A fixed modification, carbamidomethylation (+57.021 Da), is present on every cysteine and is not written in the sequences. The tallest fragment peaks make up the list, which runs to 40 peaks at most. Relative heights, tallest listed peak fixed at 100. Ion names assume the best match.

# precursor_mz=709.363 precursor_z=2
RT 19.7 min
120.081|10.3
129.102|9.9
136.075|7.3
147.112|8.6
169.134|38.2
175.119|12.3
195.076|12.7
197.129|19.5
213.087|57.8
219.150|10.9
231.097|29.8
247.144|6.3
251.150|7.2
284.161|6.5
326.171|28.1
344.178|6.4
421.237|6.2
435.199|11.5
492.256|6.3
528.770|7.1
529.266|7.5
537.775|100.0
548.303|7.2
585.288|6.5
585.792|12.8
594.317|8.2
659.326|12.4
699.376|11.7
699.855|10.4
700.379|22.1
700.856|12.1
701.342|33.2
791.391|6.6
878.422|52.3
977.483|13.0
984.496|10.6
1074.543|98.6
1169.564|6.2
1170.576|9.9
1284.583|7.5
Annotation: [(147.112, "y1 +K"), (548.303, "y5"), (791.391, "y7 +NE"), (878.422, "y8 +S"), (977.483, "y9 +V"), (1074.543, "y10 +P"), (537.775, "y10++"), (594.317, "y11++ +I"), (231.097, "b2 +ET"), (344.178, "b3 +I"), (129.102, "y1-H2O"), (528.770, "y10-H2O++"), (529.266, "y10-NH3++"), (213.087, "b2-H2O"), (326.171, "b3-H2O"), (700.856, "p-NH3++"), (169.134, "internal-PV-CO"), (197.129, "internal-PV"), (284.161, "internal-PVS")]
Best candidate: ETIPVSNETQTAK, probability 99%
PTMs: none; Elemental formula: C59H100N16O24; Monoisotopic mass: 1416.7096 Da; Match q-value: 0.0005; Protein: F-actin-capping protein subunit alpha (PSYICH_LOCUS2930, A0A9P0CCM1); Position in protein: 240-252; Organism: Psylliodes chrysocephalus; Neutral mass: 1416.711 Da; Order not fixed by the main ion series: E1-T2, N7-E8, T9-A12

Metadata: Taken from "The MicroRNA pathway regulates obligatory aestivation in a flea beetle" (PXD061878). Taxon: Psylliodes chrysocephalus. Experimental condition: material: whole body, adult females (pool of 4). Proteolysis was carried out with trypsin. Which instrument and fragmentation? Q Exactive and HCD.